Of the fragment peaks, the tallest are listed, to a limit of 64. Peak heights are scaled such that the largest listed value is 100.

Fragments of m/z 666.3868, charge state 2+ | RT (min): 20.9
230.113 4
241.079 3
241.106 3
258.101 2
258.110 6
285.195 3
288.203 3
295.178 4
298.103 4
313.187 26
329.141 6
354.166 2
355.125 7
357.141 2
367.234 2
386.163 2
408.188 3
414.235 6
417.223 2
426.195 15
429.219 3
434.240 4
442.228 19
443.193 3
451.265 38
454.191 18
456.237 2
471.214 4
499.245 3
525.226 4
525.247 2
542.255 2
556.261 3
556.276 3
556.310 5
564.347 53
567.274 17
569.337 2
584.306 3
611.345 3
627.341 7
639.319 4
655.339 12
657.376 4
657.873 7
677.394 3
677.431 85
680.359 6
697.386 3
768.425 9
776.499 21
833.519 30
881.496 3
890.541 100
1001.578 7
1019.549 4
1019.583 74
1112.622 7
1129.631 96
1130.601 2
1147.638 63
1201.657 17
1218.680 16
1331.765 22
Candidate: IAQEGGVLLYLR - 0.99
Modifications: none
Precursor error: -1.4 ppm
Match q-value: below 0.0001
Protein: Riboflavin biosynthesis protein RibBA (ribBA, B2UNE8)
Protein positions: 285-296
Taxon: Akkermansia muciniphila
Order not shown by the fragments: L11-R12
Annotation:
* 890.541 = y8
* 1129.631 = y10-18
* 677.431 = y5
* 1019.583 = y9
* 1147.638 = y10
* 564.347 = y4
* 451.265 = y3
* 833.519 = y7
* 313.187 = b3
* 1331.765 = precursor
* 776.499 = y6
* 442.228 = b4
* 1201.657 = y11-17
* 1218.680 = y11
* 655.339 = b7
* 768.425 = b8
* 657.873 = precursor-17^2+
* 1001.578 = y9-18
* 627.341 = a7
* 414.235 = a4
* 329.141 = int. AQE
* 258.110 = int. QE
* 230.113 = int. QE-28
* 657.376 = precursor-18^2+
* 295.178 = b3-18
* 434.240 = y3-17
* 556.276 = b6
* 285.195 = a3
* 499.245 = b5
* 288.203 = y2
* 881.496 = b9
* 386.163 = int. AQEG

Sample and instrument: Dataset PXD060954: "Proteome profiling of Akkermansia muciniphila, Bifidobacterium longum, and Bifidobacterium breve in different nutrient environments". The biological source of the sample is Akkermansia muciniphila ATCC BAA-835. Sample details: strain: ATCC BAA-835; treatment: monoculture; medium: BHI base medium; material: cell pellet; time: 24 h. Cleaved with trypsin. Data were collected on timsTOF Pro.